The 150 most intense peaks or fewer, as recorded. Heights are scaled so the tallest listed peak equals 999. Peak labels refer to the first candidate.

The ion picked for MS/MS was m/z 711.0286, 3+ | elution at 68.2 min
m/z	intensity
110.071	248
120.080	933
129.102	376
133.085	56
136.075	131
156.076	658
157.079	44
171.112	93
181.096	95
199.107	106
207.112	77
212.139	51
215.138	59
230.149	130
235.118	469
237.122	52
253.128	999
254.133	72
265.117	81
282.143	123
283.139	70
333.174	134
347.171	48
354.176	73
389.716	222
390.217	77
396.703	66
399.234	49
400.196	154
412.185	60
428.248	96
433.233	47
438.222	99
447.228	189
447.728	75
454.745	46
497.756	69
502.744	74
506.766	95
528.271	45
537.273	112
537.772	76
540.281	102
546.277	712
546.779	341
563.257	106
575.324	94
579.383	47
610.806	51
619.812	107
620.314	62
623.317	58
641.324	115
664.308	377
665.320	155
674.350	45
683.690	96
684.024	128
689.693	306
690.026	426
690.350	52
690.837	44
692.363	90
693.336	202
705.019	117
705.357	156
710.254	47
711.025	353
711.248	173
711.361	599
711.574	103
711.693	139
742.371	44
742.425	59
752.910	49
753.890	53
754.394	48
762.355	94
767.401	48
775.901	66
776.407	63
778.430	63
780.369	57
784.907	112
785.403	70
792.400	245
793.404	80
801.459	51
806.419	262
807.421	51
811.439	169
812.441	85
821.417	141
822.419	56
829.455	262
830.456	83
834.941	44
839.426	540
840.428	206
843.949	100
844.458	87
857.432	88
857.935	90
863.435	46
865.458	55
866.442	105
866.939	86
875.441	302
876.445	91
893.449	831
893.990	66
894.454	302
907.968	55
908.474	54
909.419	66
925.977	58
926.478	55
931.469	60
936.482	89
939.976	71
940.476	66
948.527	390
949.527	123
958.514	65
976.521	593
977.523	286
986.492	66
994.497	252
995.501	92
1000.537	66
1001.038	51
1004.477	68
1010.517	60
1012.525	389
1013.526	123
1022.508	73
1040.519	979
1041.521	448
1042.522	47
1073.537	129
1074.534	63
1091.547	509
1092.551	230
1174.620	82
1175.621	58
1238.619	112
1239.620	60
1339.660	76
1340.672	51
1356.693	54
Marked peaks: 156.076 (y1), 253.128 (y2), 400.196 (y3), 563.257 (y4), 664.308 (y5), 792.400 (y6), 396.703 (y6^2), 994.497 (y8), 497.756 (y8^2), 1091.547 (y9), 399.234 (b3), 693.336 (b5), 347.171 (b5^2), 806.419 (b6), 893.449 (b7), 447.228 (b7^2), 1040.519 (b8), 1238.619 (b10), 619.812 (b10^2), 1339.660 (b11), 784.907 (b13^2), 866.442 (b14^2), 939.976 (b15^2), 235.118 (y2-H2O), 1073.537 (y9-H2O), 537.273 (y9-H2O^2), 742.425 (b6-CH4SO), 829.455 (b7-CH4SO), 875.441 (b7-H2O), 438.222 (b7-H2O^2), 976.521 (b8-CH4SO), 1022.508 (b8-H2O), 1174.620 (b10-CH4SO), 610.806 (b10-H2O^2), 775.901 (b13-H2O^2), 857.432 (b14-H2O^2), 931.469 (b15-NH3^2), 215.138 (a2), 778.430 (a6), 865.458 (a7), 1012.525 (a8), 689.693 (p-CH4SO^3), 705.019 (p-H2O^3), 711.025 (p^3), 171.112 (PT-CO internal), 181.096 (PT-H2O internal), 199.107 (PT internal), 212.139 (TK-H2O internal), 230.149 (TK internal), 237.122 (TY-CO internal), 265.117 (TY internal), 412.185 (TYF internal), 428.248 (PTTK internal), 540.281 (KTYF internal), 692.363 (PTTKTY internal), 110.071 (imm(H)), 120.080 (imm(F)), 136.075 (imm(Y)), 157.079 (y1 M+1), 254.133 (y2 M+1), 447.728 (b7^2 M+1), 537.772 (y9-H2O^2 M+1), 620.314 (b10^2 M+1), 690.026 (p-CH4SO^3 M+1), 705.357 (p-H2O^3 M+1), 711.361 (p^3 M+1), 711.693 (p^3 M+2), 776.407 (b13-H2O^2 M+1), 785.403 (b13^2 M+1), 793.404 (y6 M+1), 807.421 (b6 M+1), 830.456 (b7-CH4SO M+1), 857.935 (b14-H2O^2 M+1), 866.939 (b14^2 M+1), 876.445 (b7-H2O M+1), 894.454 (b7 M+1), 940.476 (b15^2 M+1), 977.523 (b8-CH4SO M+1), 995.501 (y8 M+1), 1013.526 (a8 M+1), 1041.521 (b8 M+1), 1042.522 (b8 M+2), 1074.534 (y9-H2O M+1), 1092.551 (y9 M+1), 1175.621 (b10-CH4SO M+1), 1239.620 (b10 M+1), 1340.672 (b11 M+1)
Candidates:
1. LERM(ox)FLSFPTTKTYFPH (high)
Mods: oxidation on M4
Formula: C101H147N23O26S
Monoisotopic mass: 2130.0608 Da
Precursor mass error: +1.5 ppm
Cleavages seen: 13 of 16
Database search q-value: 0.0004
Order not fixed by the main ion series: L1-R3, M4-F5

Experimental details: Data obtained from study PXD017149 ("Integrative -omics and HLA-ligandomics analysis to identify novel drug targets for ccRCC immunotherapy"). Species sampled: Homo sapiens. Proteolytic digestion was not part of the sample preparation. Note that the data were acquired on LTQ Orbitrap with HCD fragmentation.